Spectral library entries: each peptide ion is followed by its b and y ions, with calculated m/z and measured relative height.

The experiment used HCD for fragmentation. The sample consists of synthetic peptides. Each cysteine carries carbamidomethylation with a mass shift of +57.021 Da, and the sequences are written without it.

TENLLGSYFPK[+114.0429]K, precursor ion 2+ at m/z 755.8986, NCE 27
231.10 16 = b2,
345.14 40 = b3,
389.25 5 = y2,
458.22 37 = b4,
486.30 65 = y3,
527.29 2 = y8^2,
571.31 12 = b5,
628.33 3 = b6,
633.37 21 = y4,
640.85 4 = y10^2,
715.36 2 = b7,
796.44 15 = y5,
878.43 2 = b8,
883.47 18 = y6,
940.49 100 = y7,
1025.49 3 = b9,
1053.57 46 = y8,
1166.66 8 = y9,
1280.70 6 = y10

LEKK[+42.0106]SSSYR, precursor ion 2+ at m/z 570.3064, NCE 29
175.12 11 = y1,
243.13 13 = b2,
338.18 2 = y2,
371.23 3 = b3,
425.21 3 = y3,
449.24 100 = y7^2,
512.25 14 = y4,
513.76 28 = y8^2,
541.33 16 = b4,
599.28 56 = y5,
628.37 1 = b5,
769.38 53 = y6,
897.48 37 = y7,
1026.52 4 = y8

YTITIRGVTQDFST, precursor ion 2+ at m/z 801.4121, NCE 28
120.07 17 = y1,
207.10 76 = y2,
265.12 77 = b2,
354.17 12 = y3,
378.20 6 = b3,
469.19 6 = y4,
479.25 15 = b4,
503.29 2 = b9^2,
567.32 5 = b10^2,
592.33 3 = b5,
597.25 7 = y5,
624.83 72 = b11^2,
669.36 1 = y12^2,
698.30 7 = y6,
698.37 6 = b12^2,
719.88 1 = y13^2,
741.88 17 = b13^2,
748.44 34 = b6,
805.46 5 = b7,
854.39 3 = y8,
904.53 70 = b8,
1005.57 32 = b9,
1010.49 22 = y9,
1123.57 14 = y10,
1133.63 38 = b10,
1224.62 35 = y11,
1248.66 100 = b11,
1337.71 21 = y12,
1395.73 45 = b12,
1438.75 4 = y13,
1482.76 3 = b13

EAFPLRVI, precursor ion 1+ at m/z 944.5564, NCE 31
201.09 10 = b2,
348.16 11 = b3,
387.27 11 = y3,
445.21 13 = b4,
597.41 29 = y5,
714.39 53 = b6,
813.46 38 = b7,
815.51 100 = y7

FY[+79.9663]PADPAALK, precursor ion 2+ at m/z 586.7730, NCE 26
147.11 3 = y1,
260.20 3 = y2,
331.23 2 = y3,
391.11 88 = b2,
391.72 17 = y8^2,
499.32 36 = y5,
513.24 6 = y9^2,
559.20 2 = b4,
614.35 4 = y6,
674.22 12 = b5,
685.39 4 = y7,
782.44 100 = y8,
913.35 3 = b8,
1025.47 3 = y9,
1026.43 2 = b9

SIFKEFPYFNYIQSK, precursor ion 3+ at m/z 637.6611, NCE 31
147.11 15 = y1,
201.12 30 = b2,
234.14 14 = y2,
303.17 3 = b5^2,
348.19 3 = b3,
362.20 19 = y3,
425.23 7 = b7^2,
475.29 29 = y4,
476.29 9 = b4,
580.29 6 = y9^2,
605.33 10 = b5,
638.35 97 = y5,
718.35 3 = y11^2,
752.39 100 = y6,
782.40 4 = y12^2,
849.45 3 = b7,
855.93 6 = y13^2,
899.46 35 = y7,
1012.51 25 = b8,
1062.53 8 = y8,
1159.58 14 = y9,
1273.63 2 = b10,
1306.65 3 = y10,
1435.69 3 = y11

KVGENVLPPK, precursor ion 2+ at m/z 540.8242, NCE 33
147.11 15 = y1,
228.17 3 = b2,
244.17 39 = y2,
341.22 100 = y3,
370.72 2 = b7^2,
414.23 1 = b4,
454.30 4 = y4,
528.28 3 = b5,
627.35 18 = b6,
667.41 2 = y6,
740.43 30 = b7,
796.46 1 = y7,
837.48 4 = b8,
853.48 21 = y8,
952.55 13 = y9

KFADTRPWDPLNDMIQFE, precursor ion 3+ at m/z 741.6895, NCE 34
148.06 56 = y1,
276.17 4 = b2,
295.13 99 = y2,
347.21 2 = b3,
423.19 12 = y3,
462.23 13 = b4,
536.27 2 = y4,
559.27 14 = b9^2,
607.80 9 = b10^2,
664.34 18 = b11^2,
719.38 7 = b6,
721.36 10 = b12^2,
778.88 100 = b13^2,
844.40 51 = b14^2,
900.94 18 = b15^2,
964.97 10 = b16^2,
1002.52 3 = b8,
1117.54 22 = b9,
1327.68 2 = b11